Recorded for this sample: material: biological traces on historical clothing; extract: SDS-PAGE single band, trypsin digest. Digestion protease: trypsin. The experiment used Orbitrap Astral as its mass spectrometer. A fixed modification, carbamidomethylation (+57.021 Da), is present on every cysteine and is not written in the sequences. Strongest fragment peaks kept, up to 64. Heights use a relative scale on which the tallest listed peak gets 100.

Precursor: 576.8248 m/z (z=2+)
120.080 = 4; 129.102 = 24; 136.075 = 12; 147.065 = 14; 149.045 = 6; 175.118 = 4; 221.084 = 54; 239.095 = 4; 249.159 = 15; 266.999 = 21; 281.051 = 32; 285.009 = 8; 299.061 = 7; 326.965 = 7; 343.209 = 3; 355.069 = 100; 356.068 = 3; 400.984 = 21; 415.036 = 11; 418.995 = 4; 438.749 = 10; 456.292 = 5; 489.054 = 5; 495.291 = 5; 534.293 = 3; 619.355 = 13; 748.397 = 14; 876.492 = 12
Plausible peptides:
  YLKEYLAPR | very high, 99%
PTMs: none
Calculated monoisotopic mass: 1151.6339 Da
Mass error: +1.0 ppm
Matched intensity: 23%
Cleavages seen: 7 of 8
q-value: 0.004
Stretches of unproven order: A7-P8
Marked peaks: 136.075 = immonium Y | 175.118 = y(1) | 249.159 = a(2) | 343.209 = y(3) | 438.749 = y(7)++ | 456.292 = y(4) | 495.291 = y(8)++ | 534.293 = b(4) | 619.355 = y(5) | 748.397 = y(6) | 876.492 = y(7)